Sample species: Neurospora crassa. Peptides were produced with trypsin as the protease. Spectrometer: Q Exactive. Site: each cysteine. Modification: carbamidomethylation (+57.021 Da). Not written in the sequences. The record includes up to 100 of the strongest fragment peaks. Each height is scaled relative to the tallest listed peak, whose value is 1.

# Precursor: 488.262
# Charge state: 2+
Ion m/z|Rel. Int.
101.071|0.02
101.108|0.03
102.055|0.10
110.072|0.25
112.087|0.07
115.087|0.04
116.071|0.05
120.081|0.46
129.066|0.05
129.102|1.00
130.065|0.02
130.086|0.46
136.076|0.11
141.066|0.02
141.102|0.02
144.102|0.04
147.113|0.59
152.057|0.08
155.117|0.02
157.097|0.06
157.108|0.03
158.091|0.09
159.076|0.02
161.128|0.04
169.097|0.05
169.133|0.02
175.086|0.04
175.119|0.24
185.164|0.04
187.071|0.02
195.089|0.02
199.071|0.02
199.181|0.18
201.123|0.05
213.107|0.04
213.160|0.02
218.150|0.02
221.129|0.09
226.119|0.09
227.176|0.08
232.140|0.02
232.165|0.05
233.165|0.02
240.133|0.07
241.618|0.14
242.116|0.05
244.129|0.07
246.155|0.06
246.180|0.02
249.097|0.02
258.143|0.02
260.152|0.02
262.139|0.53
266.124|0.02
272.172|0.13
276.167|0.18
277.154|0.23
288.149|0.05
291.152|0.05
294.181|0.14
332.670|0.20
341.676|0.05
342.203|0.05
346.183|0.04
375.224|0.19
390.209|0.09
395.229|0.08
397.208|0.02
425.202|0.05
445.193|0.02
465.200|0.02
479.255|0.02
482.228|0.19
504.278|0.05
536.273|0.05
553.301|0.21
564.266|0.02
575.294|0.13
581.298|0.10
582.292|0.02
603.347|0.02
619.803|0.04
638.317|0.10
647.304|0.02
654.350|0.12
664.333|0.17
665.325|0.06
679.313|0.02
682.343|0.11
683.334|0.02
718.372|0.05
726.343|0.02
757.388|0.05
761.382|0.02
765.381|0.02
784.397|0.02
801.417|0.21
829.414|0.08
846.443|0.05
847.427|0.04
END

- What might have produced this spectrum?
  RMHGVTFK
How sure: 99%

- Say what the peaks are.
  129.102 -> y_1-H2O, 147.113 -> y_1, 130.086 -> y_1-NH3, 120.081 -> immonium F, 110.072 -> immonium H, 277.154 -> y_2-NH3, 553.301 -> a_5, 801.417 -> a_7, 332.670 -> b_6-H2O 2+, 482.228 -> b_4, 664.333 -> b_6-H2O, 294.181 -> y_2, 241.618 -> b_4 2+, 654.350 -> a_6, 682.343 -> b_6, 581.298 -> b_5, 395.229 -> y_3, 829.414 -> b_7, 112.087 -> immonium R-NH3, 240.133 -> internal GVT-H2O, 157.097 -> internal GV, 665.325 -> b_6-NH3, 291.152 -> b_5 2+, 288.149 -> b_2, 201.123 -> internal VT, 341.676 -> b_6 2+, 101.108 -> immonium K, 479.255 -> prec-H2O 2+, 564.266 -> b_5-NH3, 397.208 -> a_3, 258.143 -> internal GVT, 260.152 -> a_2, 465.200 -> b_4-NH3, 195.089 -> internal HG

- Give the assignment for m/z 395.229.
  Ion y_3 is the peak at m/z 395.229: the last 3 residues (TFK), charge 1+.

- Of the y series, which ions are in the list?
  y1, y2 and y3.

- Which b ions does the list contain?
  b2, b4, b5, b6 and b7.